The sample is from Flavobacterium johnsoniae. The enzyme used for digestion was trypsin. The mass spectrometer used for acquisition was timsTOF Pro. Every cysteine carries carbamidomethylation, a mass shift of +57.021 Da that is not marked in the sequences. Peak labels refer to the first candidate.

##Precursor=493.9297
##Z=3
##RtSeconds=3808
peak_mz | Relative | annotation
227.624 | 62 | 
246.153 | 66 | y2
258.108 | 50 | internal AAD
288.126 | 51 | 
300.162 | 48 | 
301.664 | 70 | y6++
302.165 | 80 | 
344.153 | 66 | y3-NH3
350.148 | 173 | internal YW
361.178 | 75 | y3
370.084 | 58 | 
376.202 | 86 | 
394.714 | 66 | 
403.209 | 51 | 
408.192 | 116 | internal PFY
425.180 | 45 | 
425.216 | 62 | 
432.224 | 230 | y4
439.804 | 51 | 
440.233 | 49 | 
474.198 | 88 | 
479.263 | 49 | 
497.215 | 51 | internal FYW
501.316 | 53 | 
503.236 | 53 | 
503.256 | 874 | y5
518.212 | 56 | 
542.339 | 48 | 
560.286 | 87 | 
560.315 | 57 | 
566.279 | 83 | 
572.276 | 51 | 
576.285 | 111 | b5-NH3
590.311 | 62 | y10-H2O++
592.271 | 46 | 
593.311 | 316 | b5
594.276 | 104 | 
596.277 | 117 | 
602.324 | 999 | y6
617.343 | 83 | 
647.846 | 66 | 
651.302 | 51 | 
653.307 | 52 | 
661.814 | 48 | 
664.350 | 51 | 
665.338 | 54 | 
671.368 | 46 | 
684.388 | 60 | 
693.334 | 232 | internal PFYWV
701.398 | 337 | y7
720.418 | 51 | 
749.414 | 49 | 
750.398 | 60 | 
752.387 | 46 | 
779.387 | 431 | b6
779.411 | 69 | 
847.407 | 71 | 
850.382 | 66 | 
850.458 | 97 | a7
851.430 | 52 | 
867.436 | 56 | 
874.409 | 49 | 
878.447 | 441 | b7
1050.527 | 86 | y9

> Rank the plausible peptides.
GKPFYWVVAADAR
Estimated confidence: 99%

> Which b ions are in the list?
b5, b6 and b7.

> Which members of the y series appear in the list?
y2, y3, y4, y5, y6, y7 and y9.

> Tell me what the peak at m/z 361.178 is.
Ion y3 is the peak at m/z 361.178: the last 3 residues (DAR), charge 1+.

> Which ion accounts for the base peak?
At m/z 602.324 the ion is y6, which denotes the last 6 residues (VAADAR), charge 1+.